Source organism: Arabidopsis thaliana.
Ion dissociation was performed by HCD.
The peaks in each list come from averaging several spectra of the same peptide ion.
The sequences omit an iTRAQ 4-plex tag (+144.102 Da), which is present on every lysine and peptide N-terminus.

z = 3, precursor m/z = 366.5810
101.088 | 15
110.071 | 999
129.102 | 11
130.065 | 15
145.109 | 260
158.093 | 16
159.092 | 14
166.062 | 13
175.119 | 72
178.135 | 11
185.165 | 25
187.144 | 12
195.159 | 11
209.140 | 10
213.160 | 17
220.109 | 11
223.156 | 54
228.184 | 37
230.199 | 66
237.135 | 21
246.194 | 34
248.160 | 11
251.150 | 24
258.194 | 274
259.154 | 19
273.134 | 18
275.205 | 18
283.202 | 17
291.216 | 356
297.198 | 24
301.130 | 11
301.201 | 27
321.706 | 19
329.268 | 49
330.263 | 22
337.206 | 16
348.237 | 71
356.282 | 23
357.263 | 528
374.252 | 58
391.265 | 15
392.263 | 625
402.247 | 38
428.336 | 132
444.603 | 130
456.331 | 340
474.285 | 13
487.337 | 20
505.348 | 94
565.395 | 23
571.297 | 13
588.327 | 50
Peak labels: 110.071: imm(H) | 145.109: cleaved tag | 209.140: int(VH-CO) | 223.156: int(HI-CO) | 230.199: a1 | 237.135: int(VH) | 251.150: int(HI) | 258.194: b1 | 291.216: y1 | 297.198: b4(2+) | 321.706: y4(2+) | 329.268: a2 | 357.263: b2 | 374.252: y2-H2O | 392.263: y2 | 428.336: a3 | 456.331: b3 | 487.337: y3-H2O | 505.348: y3
Best hit: LVVHITK
Confidence: secure, 99%
PTMs: only the fixed ones | Elemental formula: C46[13C]6H92N12[15N]2O11 | Share of listed intensity explained: 82% | Protein match: Ribulose bisphosphate carboxylase/oxygenase activase, chloroplastic (RCA, P10896) | Position in protein: 141-147